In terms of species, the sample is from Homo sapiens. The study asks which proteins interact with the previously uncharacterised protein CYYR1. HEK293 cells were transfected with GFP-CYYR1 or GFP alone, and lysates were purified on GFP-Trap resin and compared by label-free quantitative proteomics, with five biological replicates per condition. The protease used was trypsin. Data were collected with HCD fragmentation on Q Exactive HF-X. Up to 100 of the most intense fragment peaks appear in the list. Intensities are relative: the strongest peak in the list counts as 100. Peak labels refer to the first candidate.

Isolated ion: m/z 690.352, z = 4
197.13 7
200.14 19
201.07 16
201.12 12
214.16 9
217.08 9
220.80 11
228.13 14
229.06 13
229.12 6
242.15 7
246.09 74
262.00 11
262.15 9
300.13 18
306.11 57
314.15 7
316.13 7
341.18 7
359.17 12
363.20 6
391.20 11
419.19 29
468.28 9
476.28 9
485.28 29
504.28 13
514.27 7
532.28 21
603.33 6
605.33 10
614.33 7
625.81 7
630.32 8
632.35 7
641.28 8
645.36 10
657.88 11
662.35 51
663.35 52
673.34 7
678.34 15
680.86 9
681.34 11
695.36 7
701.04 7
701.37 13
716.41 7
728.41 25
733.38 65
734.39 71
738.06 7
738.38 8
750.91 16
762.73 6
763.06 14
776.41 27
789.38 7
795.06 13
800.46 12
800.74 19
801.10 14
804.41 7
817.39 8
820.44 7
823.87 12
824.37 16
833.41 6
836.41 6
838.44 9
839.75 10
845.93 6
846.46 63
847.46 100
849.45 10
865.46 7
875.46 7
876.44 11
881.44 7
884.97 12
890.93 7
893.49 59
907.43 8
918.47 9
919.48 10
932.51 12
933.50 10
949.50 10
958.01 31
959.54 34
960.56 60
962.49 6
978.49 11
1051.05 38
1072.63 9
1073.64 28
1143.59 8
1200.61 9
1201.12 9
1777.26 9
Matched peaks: y6 = 728.41, y7 = 875.46, y13^2+ = 750.91, y14^2+ = 800.46, y16^2+ = 893.49, y17^2+ = 958.01, y18^2+ = 1051.05, y18^3+ = 701.04, y20^2+ = 1143.59, y20^3+ = 762.73, y21^2+ = 1200.61, y21^3+ = 800.74, y22^3+ = 838.44, y23^3+ = 876.44, b2 = 246.09, b3 = 359.17, y5-17 = 614.33, y16-17^2+ = 884.97, y17-17^2+ = 949.50, b2-17 = 229.06, b6-17 = 641.28, NGQ internal = 300.13, y18^3+ isotope = 701.37, y20^3+ isotope = 763.06
Possible identities:
#1 MNINGQWEGEVNGRKGLFPFTHVK, 0.90
PTMs: none; Molecular formula: C124H188N36O34S; Monoisotopic mass: 2757.3809 Da; Bonds covered: 11 of 23; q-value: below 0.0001; From protein: Crk-like protein (CRKL, P46109); Position in protein: 269-292; Protein's organism: Homo sapiens; Observed mass: 2757.379 Da
Probably mixed in: TGM[Oxidation]ILLAGEITSR, charge 2, m/z 689.37; its peaks: y2 = 262.15, b3 = 306.11, y3 = 363.20, b4 = 419.19, y4 = 476.28, b5 = 532.28, y5 = 605.33, b6 = 645.36, y6 = 662.35, y7 = 733.38, y8 = 846.46, y9 = 959.54, y10 = 1072.63